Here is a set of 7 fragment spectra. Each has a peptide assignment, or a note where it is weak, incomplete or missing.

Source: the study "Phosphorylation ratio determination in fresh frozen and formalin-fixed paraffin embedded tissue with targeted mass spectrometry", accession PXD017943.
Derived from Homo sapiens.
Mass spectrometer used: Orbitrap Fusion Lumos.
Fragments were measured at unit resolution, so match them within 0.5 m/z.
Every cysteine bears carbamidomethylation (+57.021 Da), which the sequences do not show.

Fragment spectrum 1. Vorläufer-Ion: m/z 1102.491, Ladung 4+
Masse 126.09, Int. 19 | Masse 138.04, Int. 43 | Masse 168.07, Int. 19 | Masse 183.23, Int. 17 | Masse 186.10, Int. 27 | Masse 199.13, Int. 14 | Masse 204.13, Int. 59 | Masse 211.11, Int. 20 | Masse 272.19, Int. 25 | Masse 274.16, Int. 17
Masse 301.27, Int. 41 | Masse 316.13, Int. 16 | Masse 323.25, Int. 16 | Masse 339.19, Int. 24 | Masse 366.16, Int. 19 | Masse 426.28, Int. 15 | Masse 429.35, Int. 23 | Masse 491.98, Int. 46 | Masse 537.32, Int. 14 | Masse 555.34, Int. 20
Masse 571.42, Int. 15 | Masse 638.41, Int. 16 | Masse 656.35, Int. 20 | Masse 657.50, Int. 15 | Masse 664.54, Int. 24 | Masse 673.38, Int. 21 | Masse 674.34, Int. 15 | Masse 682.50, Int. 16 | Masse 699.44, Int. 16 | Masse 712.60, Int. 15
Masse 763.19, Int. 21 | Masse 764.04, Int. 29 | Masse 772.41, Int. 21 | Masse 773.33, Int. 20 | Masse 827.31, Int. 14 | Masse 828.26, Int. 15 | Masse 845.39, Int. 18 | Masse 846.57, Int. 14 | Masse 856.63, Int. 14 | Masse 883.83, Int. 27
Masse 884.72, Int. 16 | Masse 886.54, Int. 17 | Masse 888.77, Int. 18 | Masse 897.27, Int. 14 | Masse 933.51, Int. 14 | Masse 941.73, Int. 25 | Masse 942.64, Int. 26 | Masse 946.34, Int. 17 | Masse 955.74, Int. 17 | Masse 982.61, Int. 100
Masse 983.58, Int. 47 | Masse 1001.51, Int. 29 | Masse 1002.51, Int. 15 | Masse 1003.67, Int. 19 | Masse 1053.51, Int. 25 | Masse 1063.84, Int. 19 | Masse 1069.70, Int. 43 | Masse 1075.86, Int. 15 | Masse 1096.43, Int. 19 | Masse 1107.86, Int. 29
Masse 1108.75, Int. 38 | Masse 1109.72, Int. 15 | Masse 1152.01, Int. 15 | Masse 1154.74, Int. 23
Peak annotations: -
Peptide call: unassigned

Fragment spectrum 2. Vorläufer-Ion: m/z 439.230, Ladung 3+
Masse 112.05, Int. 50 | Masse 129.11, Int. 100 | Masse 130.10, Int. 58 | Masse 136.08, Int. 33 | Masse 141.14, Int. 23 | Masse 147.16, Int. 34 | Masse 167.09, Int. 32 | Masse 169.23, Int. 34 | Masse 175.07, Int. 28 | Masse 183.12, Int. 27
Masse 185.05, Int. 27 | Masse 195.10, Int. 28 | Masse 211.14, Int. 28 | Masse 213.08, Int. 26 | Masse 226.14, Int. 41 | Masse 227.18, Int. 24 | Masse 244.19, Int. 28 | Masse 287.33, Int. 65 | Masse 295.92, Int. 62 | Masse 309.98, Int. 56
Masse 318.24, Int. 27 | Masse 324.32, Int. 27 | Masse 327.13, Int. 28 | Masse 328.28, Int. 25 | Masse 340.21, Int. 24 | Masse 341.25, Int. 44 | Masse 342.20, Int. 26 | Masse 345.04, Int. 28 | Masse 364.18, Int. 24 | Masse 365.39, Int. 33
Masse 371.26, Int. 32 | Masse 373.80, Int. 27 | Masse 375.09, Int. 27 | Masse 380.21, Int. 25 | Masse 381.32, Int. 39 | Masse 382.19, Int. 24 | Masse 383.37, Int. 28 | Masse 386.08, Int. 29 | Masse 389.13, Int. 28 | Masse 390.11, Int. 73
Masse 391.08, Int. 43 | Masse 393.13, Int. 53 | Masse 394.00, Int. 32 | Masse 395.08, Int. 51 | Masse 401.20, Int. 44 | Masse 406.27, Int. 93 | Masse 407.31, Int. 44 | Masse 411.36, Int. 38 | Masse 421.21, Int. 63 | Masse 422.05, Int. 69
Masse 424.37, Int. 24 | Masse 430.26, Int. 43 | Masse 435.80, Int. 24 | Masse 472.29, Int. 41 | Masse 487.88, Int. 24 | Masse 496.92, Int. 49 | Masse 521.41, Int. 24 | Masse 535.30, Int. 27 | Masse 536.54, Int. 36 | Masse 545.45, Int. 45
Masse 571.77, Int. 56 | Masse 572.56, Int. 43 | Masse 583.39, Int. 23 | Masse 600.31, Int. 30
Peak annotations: 147.16: y1 +K; 371.26: y3 +SH; 472.29: y4 +T; 600.31: y5 +Q; 226.14: b2 +KP; 129.11: y1-H2O; 521.41: b5-H3PO4; 373.80: b7-H3PO4++; 536.54: b10-H3PO4++; 309.98: b6-H3PO4++ or b5++
Peptide call: KPLIS(ph)PQTSHK [98%]
Calculated monoisotopic mass: 1314.6697 Da

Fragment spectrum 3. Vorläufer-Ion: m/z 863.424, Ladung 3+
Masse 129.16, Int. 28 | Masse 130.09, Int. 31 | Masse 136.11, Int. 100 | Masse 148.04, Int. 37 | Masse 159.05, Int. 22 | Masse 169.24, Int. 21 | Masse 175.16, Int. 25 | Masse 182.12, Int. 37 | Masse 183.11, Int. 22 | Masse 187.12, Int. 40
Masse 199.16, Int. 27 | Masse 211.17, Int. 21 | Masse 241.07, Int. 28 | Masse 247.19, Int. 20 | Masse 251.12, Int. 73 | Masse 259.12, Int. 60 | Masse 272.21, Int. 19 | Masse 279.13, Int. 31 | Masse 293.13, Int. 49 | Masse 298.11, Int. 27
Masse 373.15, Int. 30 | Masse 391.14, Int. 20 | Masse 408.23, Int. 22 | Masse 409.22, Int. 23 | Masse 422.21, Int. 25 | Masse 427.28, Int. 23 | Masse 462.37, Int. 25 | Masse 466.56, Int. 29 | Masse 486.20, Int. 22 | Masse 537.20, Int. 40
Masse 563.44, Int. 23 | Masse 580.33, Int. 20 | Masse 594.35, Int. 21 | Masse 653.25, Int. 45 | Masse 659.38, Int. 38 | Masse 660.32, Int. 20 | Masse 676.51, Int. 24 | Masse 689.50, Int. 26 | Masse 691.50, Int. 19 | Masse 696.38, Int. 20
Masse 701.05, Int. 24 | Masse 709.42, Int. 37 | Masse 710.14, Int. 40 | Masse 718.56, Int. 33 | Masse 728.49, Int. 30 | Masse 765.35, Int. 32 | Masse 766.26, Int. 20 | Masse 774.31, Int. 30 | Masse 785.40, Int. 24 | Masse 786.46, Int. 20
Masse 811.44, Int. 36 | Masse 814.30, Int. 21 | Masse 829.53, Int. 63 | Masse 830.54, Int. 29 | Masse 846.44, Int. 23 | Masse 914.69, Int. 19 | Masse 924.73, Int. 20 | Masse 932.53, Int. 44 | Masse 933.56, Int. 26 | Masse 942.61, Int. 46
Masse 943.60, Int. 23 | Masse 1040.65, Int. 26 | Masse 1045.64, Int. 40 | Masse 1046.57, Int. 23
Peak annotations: 175.16: y1 +R; 659.38: y6; 1040.65: y9 +LTS(ph); 211.17: b2 +IP; 563.44: b5 +QSH; 676.51: b6 +I; 932.53: b8 +QQ; 1045.64: b9 +I; 718.56: b12++ +CET; 728.49: y7-H3PO4; 942.61: y9-H3PO4; 408.23: b4-H2O; 409.22: b4-NH3; 660.32: y6 isotope; 933.56: b8 isotope; 943.60: y9-H3PO4 isotope; 1046.57: b9 isotope
Peptide call: IPQSHIQQICETILTS(ph)GENLAR [85%]; else IPQSHIQQICETILT(ph)SGENLAR [10%]
Same sequence; the site is what is uncertain.
Calculated monoisotopic mass: 2587.2466 Da

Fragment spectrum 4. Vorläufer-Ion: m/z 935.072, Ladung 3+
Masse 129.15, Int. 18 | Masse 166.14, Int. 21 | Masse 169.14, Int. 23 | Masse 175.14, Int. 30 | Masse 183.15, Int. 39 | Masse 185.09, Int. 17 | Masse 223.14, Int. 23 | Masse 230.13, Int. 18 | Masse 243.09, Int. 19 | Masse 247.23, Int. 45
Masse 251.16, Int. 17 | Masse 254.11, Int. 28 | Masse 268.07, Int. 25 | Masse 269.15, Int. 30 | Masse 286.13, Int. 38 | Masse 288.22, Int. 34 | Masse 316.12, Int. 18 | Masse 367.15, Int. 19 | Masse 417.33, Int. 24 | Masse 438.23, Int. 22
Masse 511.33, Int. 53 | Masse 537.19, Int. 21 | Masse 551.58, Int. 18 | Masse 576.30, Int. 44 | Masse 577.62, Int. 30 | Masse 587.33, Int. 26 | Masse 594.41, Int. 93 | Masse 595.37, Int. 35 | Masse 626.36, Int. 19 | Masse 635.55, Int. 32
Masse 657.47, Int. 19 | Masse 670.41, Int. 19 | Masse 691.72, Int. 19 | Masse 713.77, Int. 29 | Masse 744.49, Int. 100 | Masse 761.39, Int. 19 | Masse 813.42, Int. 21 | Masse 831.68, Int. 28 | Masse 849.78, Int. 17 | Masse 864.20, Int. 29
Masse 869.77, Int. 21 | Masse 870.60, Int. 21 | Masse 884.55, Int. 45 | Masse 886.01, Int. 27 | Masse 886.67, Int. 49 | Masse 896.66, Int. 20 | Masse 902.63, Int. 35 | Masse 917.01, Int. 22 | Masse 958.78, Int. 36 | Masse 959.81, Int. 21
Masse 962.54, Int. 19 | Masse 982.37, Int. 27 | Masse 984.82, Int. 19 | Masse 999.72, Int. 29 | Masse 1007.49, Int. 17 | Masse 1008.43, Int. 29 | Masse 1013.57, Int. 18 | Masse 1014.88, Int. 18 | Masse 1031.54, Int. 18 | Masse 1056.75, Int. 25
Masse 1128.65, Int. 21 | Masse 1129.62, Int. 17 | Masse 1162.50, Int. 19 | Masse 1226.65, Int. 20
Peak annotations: 175.14: y1 +R; 288.22: y2 +L; 417.33: y3 +E; 744.49: y6 +PTE; 982.37: y8 +AS(ph); 1226.65: y10 +ED; 670.41: y11++ +I; 1056.75: y18++; 286.13: b2 +ER; 511.33: b4 +PK; 813.42: y7-H3PO4; 884.55: y8-H3PO4; 1128.65: y10-H3PO4; 268.07: b2-H2O; 269.15: b2-NH3; 594.41: b5-H3PO4; 438.23: b8-H3PO4++; 635.55: b11-H3PO4++; 761.39: a6; 902.63: p-H3PO4+++; 595.37: b5-H3PO4 isotope
Peptide call: ERPKT(ph)PPSNLS(ph)PIEDAS(ph)PTEELR [80%]; else ERPKTPPS(ph)NLS(ph)PIEDAS(ph)PTEELR [15%]
Same sequence; the site is what is uncertain.

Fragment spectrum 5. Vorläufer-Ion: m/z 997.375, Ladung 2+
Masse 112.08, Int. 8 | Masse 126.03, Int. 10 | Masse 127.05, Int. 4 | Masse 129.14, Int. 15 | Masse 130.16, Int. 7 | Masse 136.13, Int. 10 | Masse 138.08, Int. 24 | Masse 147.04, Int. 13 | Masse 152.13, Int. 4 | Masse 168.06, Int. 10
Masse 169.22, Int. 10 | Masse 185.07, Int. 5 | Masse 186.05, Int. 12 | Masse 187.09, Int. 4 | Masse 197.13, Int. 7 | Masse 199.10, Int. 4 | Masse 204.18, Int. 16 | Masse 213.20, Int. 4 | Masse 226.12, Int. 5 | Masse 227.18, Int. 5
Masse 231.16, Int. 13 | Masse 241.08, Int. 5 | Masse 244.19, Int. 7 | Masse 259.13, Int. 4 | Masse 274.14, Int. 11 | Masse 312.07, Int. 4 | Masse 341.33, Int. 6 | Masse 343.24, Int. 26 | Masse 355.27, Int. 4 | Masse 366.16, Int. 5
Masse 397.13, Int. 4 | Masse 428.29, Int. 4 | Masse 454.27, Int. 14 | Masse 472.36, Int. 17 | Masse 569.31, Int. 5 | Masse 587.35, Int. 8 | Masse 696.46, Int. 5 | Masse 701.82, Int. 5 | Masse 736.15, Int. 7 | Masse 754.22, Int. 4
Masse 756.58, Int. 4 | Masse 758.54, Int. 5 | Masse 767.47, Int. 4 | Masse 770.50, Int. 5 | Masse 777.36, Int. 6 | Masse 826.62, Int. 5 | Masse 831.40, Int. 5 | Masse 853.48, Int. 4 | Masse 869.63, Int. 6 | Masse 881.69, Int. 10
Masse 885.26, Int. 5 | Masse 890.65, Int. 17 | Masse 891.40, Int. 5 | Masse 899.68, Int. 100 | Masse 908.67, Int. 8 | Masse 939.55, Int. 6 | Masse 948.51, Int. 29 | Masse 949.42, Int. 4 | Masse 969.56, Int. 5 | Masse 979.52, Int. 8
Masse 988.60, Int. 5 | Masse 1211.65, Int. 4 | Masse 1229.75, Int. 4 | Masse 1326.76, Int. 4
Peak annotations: 147.04: y1 +K; 343.24: y3 +PV; 472.36: y4 +E; 587.35: y5 +D; 831.40: y7 +ED; 1229.75: y10 +ELR; 129.14: y1-H2O; 454.27: y4-H2O; 569.31: y5-H2O; 1211.65: y10-H2O; 1326.76: y11-H2O; 241.08: b4-H3PO4; 777.36: b15-H3PO4++; 197.13: a2; 948.51: p-H3PO4++
Peptide call: GS(ph)GGSS(ph)GDELREDDEPVK [65%]; else GS(ph)GGS(ph)SGDELREDDEPVK [20%]; else GSGGS(ph)S(ph)GDELREDDEPVK [10%]
Same sequence; the site is what is uncertain.

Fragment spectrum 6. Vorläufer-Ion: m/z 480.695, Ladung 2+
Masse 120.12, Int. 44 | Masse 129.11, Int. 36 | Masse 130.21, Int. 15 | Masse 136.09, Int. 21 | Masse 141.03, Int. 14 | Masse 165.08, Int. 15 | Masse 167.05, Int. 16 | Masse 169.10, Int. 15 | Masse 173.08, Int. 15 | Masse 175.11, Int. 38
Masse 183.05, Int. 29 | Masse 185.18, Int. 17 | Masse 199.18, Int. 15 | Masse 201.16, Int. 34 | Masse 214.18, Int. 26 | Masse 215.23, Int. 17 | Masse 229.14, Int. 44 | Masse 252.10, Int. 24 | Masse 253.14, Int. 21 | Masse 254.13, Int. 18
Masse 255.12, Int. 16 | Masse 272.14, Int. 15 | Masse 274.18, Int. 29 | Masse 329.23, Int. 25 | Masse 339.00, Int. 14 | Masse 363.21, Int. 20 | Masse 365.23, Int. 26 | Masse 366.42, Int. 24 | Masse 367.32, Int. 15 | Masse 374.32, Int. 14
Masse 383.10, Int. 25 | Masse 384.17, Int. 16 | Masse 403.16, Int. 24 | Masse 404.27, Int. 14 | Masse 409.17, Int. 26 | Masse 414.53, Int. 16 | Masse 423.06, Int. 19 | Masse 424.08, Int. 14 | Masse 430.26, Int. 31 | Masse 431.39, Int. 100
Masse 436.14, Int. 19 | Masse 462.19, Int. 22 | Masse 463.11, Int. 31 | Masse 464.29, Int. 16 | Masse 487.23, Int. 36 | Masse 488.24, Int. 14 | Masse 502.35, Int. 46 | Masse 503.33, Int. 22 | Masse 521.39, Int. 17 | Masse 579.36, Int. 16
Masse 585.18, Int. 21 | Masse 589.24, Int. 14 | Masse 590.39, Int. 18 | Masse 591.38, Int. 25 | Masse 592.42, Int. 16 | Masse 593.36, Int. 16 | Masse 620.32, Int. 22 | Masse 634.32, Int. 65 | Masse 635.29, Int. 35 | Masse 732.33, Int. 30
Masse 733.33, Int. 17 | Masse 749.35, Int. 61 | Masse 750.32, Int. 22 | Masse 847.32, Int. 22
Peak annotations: 175.11: y1 +R; 585.18: y5; 732.33: y6 +F; 847.32: y7 +D; 229.14: b2 +ID; 430.26: y4-H3PO4; 487.23: y5-H3PO4; 634.32: y6-H3PO4; 749.35: y7-H3PO4; 201.16: a2; 431.39: p-H3PO4++; 120.12: imm(F); 488.24: y5-H3PO4 isotope; 635.29: y6-H3PO4 isotope; 733.33: y6 isotope; 750.32: y7-H3PO4 isotope
Peptide call: IDFGDS(ph)AR [99%]
Calculated monoisotopic mass: 959.3750 Da

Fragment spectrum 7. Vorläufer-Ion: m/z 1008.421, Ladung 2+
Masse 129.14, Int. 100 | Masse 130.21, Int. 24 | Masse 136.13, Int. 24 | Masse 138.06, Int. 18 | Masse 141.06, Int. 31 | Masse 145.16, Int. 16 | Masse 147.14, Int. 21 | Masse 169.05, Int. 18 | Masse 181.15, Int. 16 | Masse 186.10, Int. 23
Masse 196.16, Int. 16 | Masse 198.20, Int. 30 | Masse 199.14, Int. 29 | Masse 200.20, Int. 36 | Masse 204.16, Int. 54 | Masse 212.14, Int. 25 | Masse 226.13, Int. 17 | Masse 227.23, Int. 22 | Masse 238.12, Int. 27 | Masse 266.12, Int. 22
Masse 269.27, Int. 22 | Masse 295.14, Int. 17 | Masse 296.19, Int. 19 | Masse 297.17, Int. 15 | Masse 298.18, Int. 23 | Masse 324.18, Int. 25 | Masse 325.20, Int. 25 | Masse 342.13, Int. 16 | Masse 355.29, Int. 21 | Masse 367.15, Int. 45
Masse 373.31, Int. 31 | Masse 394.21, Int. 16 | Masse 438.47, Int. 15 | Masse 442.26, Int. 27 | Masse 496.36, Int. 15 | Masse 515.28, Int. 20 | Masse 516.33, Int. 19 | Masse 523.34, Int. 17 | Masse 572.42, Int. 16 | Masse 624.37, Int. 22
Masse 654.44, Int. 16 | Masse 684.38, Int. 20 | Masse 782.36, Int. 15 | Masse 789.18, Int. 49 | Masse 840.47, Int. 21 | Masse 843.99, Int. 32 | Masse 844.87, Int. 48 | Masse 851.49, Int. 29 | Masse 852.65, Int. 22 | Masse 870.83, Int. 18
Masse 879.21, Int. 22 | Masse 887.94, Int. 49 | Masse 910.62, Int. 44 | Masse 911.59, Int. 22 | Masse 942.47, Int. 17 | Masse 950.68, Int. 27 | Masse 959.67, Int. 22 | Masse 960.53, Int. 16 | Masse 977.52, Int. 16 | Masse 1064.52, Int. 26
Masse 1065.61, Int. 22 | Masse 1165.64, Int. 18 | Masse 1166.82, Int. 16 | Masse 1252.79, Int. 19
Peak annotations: 147.14: y1 +K; 204.16: y2 +G; 367.15: y3 +Y; 496.36: y4 +E; 624.37: y5 +Q; 840.47: y7 +SE; 977.52: y8 +H; 1064.52: y9 +S; 1252.79: y11 +ST; 789.18: y14++ +PNL; 145.16: b2 +GS; 851.49: b8; 129.14: y1-H2O; 186.10: y2-H2O; 342.13: b4-H3PO4; 1165.64: y10 or b12-H3PO4; 959.67: p-H3PO4++; 136.13: imm(Y); 1065.61: y9 isotope
Peptide call: GSS(ph)QPNLSTSHSEQEYGK [65%]; else GSSQPNLS(ph)TSHSEQEYGK [20%]; else GS(ph)SQPNLSTSHSEQEYGK [10%]
Same sequence; the site is what is uncertain.